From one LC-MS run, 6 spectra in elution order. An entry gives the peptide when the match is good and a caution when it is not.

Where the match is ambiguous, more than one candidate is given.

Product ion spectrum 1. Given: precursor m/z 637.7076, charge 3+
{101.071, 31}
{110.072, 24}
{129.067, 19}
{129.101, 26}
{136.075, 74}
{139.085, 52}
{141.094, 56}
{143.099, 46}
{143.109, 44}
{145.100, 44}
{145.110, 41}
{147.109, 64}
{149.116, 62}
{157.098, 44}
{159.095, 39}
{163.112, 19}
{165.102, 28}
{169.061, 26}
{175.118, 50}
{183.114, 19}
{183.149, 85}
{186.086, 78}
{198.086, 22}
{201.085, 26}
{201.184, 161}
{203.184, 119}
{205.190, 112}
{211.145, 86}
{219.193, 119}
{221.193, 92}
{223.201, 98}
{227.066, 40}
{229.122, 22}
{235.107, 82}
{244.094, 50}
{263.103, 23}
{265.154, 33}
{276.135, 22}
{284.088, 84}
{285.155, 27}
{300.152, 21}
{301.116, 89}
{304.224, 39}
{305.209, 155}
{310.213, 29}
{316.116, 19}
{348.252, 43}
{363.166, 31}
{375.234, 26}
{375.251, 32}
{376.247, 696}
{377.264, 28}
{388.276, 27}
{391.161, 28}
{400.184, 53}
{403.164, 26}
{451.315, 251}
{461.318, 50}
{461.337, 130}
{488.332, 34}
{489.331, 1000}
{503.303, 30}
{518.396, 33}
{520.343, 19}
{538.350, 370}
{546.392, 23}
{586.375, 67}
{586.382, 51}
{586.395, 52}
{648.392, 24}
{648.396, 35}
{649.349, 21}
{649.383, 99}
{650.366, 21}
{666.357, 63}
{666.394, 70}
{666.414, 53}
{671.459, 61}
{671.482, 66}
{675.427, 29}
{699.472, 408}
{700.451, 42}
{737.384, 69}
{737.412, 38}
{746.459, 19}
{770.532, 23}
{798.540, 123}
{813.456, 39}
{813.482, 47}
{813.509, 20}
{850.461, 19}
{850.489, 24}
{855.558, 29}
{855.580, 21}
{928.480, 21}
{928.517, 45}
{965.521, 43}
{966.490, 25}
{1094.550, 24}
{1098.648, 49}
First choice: (+304.21)-ALPIVGQDFQSK(+304.21) (prob. 99%)
Protein match: Microsomal triglyceride transfer protein large subunit (MTTP, A0ABI7ZNJ9)
Species: Felis catus
Order taken from the database: none
Fragment ions: 101.071 is immonium Q, 129.101 is int(VG-CO), 157.098 is int(VG), 183.149 is int(LP-CO), 186.086 is int(GQ), 211.145 is int(LP), 235.107 is int(DF-CO), 244.094 is int(QD), 263.103 is int(DF), 276.135 is int(FQ), 285.155 is int(VGQ), 301.116 is int(GQD), 310.213 is int(PIV), 348.252 is a1, 363.166 is int(FQS), 376.247 is b1, 391.161 is int(QDF), 400.184 is int(VGQD), 451.315 is y1, 461.337 is a2, 489.331 is b2, 520.343 is y2-H2O, 538.350 is y2, 586.382 is b3, 648.396 is y3-H2O, 649.383 is y3-NH3, 666.414 is y3, 699.472 is b4, 798.540 is b5, 813.482 is y4, 855.558 is b6, 928.517 is y5, 1098.648 is b8

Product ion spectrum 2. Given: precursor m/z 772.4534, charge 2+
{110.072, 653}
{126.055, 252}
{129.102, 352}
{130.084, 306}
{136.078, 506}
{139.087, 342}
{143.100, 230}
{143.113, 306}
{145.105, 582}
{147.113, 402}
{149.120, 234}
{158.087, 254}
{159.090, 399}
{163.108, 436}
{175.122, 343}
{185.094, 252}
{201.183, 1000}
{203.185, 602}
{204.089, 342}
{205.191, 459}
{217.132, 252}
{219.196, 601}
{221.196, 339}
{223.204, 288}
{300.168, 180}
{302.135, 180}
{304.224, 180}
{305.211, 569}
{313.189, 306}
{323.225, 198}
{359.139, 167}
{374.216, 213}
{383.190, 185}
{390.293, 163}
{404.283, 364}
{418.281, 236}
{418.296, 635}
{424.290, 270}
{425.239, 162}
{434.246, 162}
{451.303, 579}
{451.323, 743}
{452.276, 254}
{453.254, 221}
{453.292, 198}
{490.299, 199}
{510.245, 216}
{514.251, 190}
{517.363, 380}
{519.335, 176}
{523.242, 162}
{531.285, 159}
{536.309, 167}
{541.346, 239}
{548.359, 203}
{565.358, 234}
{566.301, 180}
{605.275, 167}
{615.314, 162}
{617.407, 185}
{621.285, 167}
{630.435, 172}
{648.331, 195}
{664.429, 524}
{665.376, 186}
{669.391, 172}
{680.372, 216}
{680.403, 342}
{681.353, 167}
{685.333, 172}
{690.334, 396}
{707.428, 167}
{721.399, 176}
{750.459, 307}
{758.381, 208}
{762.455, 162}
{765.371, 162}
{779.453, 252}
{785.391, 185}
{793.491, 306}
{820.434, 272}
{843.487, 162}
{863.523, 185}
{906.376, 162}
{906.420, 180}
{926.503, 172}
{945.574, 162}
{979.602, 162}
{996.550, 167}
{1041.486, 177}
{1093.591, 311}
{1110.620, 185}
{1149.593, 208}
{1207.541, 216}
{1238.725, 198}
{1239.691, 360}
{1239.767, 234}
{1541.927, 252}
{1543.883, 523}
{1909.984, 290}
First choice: (+304.21)-FLDLWNK(+304.21) (prob. 60%); other (prob. 40%)
Fragment ions: 159.090 is immonium W, 305.211 is intact tag, 424.290 is a1, 451.323 is y1, 452.276 is b1, 565.358 is b2, 680.403 is b3, 793.491 is b4, 1093.591 is b6

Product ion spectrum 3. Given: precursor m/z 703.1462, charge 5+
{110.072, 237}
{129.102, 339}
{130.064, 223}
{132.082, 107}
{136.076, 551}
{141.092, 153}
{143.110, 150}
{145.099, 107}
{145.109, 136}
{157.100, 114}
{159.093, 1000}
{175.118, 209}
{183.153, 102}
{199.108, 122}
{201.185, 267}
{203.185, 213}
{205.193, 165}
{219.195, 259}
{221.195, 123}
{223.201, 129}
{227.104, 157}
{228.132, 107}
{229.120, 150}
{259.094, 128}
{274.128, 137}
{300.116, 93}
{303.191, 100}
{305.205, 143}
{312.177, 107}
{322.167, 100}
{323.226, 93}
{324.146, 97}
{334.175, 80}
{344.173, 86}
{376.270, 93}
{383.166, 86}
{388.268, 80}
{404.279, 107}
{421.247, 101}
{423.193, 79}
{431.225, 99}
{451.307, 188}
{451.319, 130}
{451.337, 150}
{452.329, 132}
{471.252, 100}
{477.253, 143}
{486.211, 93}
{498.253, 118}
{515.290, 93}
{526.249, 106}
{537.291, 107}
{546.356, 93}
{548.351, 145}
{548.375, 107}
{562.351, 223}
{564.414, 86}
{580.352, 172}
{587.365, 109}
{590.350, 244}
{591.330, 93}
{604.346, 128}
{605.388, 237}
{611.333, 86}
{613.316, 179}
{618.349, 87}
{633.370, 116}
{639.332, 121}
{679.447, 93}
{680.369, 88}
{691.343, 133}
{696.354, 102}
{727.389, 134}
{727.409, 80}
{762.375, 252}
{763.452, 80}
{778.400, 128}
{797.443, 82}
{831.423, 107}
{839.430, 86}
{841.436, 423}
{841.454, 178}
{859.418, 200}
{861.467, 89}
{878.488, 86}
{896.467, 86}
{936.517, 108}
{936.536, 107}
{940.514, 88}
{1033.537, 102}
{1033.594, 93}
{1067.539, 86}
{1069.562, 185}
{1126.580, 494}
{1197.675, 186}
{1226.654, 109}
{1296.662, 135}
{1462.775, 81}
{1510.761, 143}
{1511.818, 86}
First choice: (+304.21)-DGIHNVEGVAVDWMGDNLYWTDDGPK(+304.21) (prob. 99%)
Protein match: EGF-like domain-containing protein (LRP1, A0ABI7YCZ1)
Species: Felis catus
Order taken from the database: D1-G2, V11-D12, W13-D23
Fragment ions: 110.072 is immonium H, 136.076 is immonium Y, 159.093 is immonium W, 451.319 is y1, 477.253 is b2, 548.375 is y2, 562.351 is a3, 590.350 is b3, 605.388 is y3, 613.316 is b9^2, 691.343 is y9-NH3^2, 727.409 is b4, 841.454 is b5, 940.514 is b6, 1069.562 is b7, 1126.580 is b8, 1296.662 is b10, 1510.761 is b12

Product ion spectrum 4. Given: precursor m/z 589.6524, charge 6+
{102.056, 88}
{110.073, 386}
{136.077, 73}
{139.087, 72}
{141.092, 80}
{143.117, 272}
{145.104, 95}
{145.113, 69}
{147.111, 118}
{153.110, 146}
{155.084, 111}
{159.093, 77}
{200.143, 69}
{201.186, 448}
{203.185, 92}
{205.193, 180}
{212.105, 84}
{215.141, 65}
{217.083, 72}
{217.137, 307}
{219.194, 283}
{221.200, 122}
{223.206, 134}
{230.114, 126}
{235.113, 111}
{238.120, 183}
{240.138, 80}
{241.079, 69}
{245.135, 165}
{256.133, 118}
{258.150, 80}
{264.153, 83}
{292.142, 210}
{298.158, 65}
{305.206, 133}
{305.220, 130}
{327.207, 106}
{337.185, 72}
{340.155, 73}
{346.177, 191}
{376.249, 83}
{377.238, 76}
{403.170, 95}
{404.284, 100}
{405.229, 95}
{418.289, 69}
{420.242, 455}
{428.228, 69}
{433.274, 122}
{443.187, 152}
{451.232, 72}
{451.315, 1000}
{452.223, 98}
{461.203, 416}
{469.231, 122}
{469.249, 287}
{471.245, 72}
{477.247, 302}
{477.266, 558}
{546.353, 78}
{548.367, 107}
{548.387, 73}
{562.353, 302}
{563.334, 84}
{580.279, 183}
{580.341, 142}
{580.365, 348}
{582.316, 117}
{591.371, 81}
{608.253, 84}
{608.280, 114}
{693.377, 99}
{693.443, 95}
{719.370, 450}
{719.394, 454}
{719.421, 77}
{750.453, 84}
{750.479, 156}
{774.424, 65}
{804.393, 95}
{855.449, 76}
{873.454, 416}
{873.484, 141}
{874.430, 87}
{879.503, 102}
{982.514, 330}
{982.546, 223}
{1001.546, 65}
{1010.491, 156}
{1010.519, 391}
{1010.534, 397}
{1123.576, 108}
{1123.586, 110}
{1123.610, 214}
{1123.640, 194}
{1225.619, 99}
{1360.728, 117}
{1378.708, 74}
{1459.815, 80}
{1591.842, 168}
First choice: (+304.21)-DGIEPGHIPGTVNIPFTDFLTQEGLEK(+304.21) (prob. 99%)
Order taken from the database: I3-E4, P5-G6, P9-T11, V12-N13, I14-Q22
Fragment ions: 102.056 is immonium E, 110.073 is immonium H, 292.142 is int(PGH), 346.177 is int(PFT), 405.229 is int(PGHI), 420.242 is b1, 451.315 is y1, 461.203 is int(PFTD), 477.266 is b2, 562.353 is a3, 563.334 is y2-NH3, 580.365 is y2, 693.443 is y3, 719.394 is b4, 750.479 is y4, 855.449 is b6-H2O, 873.454 is b6, 879.503 is y5, 1010.519 is b7, 1123.610 is b8, 1360.728 is b11-H2O, 1378.708 is b11, 1591.842 is b13

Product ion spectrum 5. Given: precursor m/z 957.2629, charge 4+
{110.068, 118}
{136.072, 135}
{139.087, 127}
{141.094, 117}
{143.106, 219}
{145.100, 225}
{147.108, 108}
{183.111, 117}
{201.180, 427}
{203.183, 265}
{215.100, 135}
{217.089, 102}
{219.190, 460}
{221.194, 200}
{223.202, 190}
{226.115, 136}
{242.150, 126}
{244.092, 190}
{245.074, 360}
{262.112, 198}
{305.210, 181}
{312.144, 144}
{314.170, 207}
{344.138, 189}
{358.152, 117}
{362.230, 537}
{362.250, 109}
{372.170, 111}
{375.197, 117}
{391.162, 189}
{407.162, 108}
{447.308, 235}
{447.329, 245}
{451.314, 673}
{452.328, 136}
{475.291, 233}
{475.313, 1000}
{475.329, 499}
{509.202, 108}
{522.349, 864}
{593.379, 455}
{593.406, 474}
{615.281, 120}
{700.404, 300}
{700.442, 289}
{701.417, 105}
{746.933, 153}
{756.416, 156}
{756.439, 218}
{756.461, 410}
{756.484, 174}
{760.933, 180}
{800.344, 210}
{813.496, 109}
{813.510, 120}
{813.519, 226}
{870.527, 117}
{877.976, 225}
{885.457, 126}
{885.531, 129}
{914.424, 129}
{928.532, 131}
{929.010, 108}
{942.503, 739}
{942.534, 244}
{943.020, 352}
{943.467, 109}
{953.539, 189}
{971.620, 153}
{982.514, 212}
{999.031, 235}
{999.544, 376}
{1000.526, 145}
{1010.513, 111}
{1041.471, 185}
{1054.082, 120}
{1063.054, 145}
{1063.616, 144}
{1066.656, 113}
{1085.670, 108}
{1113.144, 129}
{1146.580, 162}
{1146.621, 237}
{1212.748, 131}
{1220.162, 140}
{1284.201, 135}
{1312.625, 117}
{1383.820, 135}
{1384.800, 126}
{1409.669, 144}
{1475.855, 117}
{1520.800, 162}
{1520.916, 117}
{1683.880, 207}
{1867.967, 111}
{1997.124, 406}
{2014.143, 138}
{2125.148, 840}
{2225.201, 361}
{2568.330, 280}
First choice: (+304.21)-GLPQLGTLGAGNHYAEIQVVDEIFNEYAAK(+304.21) (prob. 99%)
Protein match: RNA-splicing ligase RtcB homolog (RTCB, A0ABI7ZBM5)
Species: Felis catus
Order taken from the database: P3-Q4, T7-A10, G11-H13, V19-I23, N25-E26, Y27-A28
Fragment ions: 110.068 is immonium H, 242.150 is int(LGA), 305.210 is intact tag, 314.170 is int(AEI), 362.230 is b1, 391.162 is int(FNE), 447.329 is a2, 451.314 is y1, 475.313 is b2, 522.349 is y2, 700.442 is b4, 756.461 is y4, 760.933 is b13^2, 813.510 is b5, 870.527 is b6, 877.976 is b15^2, 942.503 is b16^2, 982.514 is y6-NH3, 999.031 is b17^2, 999.544 is y6, 1054.082 is b18-H2O^2, 1063.054 is b18^2, 1066.656 is b8-H2O, 1146.621 is y7, 1212.748 is b10, 1683.880 is b14, 2125.148 is b18

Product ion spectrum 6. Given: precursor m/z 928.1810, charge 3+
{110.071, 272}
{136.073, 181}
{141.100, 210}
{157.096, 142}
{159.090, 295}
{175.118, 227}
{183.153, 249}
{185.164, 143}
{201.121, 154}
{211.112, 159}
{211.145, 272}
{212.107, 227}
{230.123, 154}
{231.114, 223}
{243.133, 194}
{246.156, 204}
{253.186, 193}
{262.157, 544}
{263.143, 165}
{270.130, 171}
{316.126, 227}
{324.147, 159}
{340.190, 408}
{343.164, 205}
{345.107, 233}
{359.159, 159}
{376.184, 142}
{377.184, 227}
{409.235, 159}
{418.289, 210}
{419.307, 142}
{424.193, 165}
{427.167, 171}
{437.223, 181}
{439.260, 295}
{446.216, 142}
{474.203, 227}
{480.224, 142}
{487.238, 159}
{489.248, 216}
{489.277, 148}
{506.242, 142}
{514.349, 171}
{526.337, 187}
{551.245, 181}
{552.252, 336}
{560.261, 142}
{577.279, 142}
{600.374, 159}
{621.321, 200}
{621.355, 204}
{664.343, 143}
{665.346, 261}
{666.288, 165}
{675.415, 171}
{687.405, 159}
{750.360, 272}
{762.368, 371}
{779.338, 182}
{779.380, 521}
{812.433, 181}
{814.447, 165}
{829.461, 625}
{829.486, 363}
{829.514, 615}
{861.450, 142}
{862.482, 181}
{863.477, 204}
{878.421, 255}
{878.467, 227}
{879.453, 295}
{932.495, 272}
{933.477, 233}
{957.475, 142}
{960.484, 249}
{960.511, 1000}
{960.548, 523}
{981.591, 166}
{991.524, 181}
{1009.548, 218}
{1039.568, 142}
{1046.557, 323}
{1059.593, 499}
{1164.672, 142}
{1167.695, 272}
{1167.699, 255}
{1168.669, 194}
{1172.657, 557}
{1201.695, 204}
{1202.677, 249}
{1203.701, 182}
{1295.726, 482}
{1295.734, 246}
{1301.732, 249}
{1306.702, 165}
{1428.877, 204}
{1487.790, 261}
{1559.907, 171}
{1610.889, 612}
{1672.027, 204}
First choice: (+304.21)-GVRPDPLQQWELVPIEVFEAR (prob. 99%)
Protein match: SET binding factor 1 (SBF1, A0ABI7YBL5)
Species: Felis catus
Order taken from the database: G1-D5, P6-Q8, I15-E19
Fragment ions: 159.090 is immonium W, 175.118 is y1, 246.156 is y2, 340.190 is int(PIE), 439.260 is int(ELVP), 600.374 is b3-NH3, 829.486 is b5, 862.482 is b12^2, 863.477 is y7, 960.511 is y8, 960.548 is b14^2, 1059.593 is y9, 1167.695 is b8, 1172.657 is y10, 1295.726 is b20-H2O^2, 1295.734 is b9, 1301.732 is y11, 1487.790 is y12, 1610.889 is b11

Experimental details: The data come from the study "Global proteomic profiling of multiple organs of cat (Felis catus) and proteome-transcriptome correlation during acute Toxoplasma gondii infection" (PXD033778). The sample was prepared from Felis catus. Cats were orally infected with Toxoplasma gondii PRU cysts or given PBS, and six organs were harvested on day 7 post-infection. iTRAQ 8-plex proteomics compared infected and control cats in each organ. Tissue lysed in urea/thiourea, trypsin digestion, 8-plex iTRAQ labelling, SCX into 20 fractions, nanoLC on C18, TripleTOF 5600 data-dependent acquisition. Peptides were produced with trypsin as the protease. The mass spectrometer used for acquisition was TripleTOF 5600.